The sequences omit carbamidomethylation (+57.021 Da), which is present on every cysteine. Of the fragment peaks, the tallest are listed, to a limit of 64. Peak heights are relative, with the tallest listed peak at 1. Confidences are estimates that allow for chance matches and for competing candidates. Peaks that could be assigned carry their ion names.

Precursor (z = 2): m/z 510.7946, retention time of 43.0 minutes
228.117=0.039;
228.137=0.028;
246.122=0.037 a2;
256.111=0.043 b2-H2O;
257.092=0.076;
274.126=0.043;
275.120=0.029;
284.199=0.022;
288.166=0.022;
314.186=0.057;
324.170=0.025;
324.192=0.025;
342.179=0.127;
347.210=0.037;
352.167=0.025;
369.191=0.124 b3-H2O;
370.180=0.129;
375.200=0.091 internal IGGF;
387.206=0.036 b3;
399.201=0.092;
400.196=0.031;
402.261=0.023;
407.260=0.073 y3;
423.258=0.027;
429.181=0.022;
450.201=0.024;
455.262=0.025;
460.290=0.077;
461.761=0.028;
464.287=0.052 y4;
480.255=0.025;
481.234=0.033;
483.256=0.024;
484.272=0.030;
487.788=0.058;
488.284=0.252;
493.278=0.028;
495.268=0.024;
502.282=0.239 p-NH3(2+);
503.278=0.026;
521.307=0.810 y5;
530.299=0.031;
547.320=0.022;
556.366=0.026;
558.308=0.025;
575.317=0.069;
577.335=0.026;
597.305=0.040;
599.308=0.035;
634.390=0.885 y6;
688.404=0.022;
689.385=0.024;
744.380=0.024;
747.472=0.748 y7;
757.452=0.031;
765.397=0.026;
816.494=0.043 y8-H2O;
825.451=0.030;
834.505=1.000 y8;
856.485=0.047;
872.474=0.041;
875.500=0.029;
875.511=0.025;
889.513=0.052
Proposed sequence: WSLIGGFLK
Chance of being right: 0.99
Also possible: none close
Modifications: none | Formula: C51H77N11O11 | Calculated mass: 1019.5804 Da | Bonds covered: 6 of 8 | Observed mass: 1019.575 Da | Order not fixed by the main ion series: F7-K9

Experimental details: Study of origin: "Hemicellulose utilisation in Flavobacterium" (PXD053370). The sample under study is from Flavobacterium sp. F52. Sample conditions: material: whole cells; medium: minimal A medium with glucose. Enzyme: trypsin. Mass spectrometer: Orbitrap Fusion.